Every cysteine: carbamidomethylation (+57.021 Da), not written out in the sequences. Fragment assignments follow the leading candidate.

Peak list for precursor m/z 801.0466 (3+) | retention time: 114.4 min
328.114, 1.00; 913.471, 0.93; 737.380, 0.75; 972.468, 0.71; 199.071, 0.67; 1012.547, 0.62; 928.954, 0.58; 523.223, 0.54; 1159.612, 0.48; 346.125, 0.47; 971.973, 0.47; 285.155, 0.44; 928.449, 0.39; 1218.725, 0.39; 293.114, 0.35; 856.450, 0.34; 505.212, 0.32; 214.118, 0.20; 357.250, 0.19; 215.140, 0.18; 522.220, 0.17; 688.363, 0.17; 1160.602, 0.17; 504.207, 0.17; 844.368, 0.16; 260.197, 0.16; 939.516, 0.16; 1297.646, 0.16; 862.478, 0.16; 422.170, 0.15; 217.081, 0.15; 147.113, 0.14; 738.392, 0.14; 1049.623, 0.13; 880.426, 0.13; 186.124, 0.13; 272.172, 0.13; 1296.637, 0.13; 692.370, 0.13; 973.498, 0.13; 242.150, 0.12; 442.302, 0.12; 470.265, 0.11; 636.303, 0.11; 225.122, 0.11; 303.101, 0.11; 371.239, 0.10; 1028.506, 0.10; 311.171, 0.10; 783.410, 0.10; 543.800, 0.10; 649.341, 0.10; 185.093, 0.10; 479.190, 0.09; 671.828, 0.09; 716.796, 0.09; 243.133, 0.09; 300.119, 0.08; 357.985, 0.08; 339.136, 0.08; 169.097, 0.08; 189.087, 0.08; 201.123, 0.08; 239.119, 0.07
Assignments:
m/z 169.10: internal-PA
m/z 185.09: internal-SP
m/z 186.12: y3++
m/z 189.09: a2
m/z 199.07: b2-H2O
m/z 201.12: internal-IS
m/z 215.14: internal-EI-CO
m/z 217.08: b2
m/z 225.12: internal-EI-H2O
m/z 243.13: internal-EI
m/z 272.17: y2
m/z 328.11: b3-H2O
m/z 346.13: b3
m/z 371.24: y3
m/z 688.36: y6
m/z 856.45: y8
m/z 913.47: y9
m/z 928.45: y17++
m/z 928.95: y17++ isotope
m/z 971.97: y18++
m/z 972.47: y18++ isotope
m/z 1012.55: y10
m/z 1028.51: y19++
m/z 1159.61: y11
Possible identities:
1) DTEISPAFDEHFVGPASTEVPR - almost certain
Modified residues: none; Formula: C106H157N27O37; Explained intensity: 53%; Cleavages seen: 11 of 21; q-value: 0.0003; Taxon: Bdellovibrio bacteriovorus; Neutral mass: 2400.118 Da; Order taken from the database: D1-T2, P6-H11, P15-A16, S17-E19, P21-R22
Further peaks fit a co-eluting peptide: GGVAVGLAQELHIPIK, charge 2, m/z 801.47; its peaks: y1 147.11, b3 214.12, y2 260.20, b4 285.16, y3 357.25, y11 1218.73

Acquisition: Sample details: organism: Bdellovibrio bacteriovorus; material: cells; extract: whole cell extract; method: Q Exactive, HCD, 120 min gradient. The digesting enzyme was trypsin. Fragmentation used: HCD.